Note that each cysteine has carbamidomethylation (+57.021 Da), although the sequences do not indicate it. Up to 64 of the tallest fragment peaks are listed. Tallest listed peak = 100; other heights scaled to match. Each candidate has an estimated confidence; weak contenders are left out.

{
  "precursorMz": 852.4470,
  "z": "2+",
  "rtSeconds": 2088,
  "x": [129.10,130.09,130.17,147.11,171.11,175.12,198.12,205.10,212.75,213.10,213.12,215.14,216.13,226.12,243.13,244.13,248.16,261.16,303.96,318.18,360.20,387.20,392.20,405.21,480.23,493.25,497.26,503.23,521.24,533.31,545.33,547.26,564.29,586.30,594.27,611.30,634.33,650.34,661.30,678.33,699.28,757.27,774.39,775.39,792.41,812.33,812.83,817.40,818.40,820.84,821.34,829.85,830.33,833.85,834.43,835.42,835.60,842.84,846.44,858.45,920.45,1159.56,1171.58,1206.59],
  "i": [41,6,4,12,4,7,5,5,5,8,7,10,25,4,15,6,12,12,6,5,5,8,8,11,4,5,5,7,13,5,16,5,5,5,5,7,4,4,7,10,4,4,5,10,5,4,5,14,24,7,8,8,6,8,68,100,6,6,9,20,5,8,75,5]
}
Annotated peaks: y1 +K at 147.11, y2 +T at 248.16, y5 +PTV at 545.33, y8 +PSE at 858.45, y11 +PSE at 1171.58, y11++ at 586.30, y12++ +K at 650.34, b2 +FG at 205.10, b3 +L at 318.18, b4 +S at 405.21, b5 +K at 533.31, b8 +PSE at 846.44, b11 +PSE at 1159.56, y1-H2O at 129.10, y1-NH3 at 130.09, b4-H2O at 387.20, int PSEPTV at 611.30
Interpretation: FGLSKPSEPSEPTVTK (99%)
Mods: none; Calculated mass: 1702.8778 Da; Bond coverage: 8 of 15; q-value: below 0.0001; Protein: Titin (Ttn, A2ASS6); Organism: Mus musculus; Residues the ladder does not order: F1-G2, P6-E8, P9-E11, P12-V14

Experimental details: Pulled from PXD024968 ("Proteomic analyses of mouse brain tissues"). The sample comes from Mus musculus. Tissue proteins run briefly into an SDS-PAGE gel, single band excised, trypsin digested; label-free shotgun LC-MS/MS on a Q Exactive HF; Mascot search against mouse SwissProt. Cleavage enzyme: trypsin. Spectra from Q Exactive HF, fragmentation method HCD.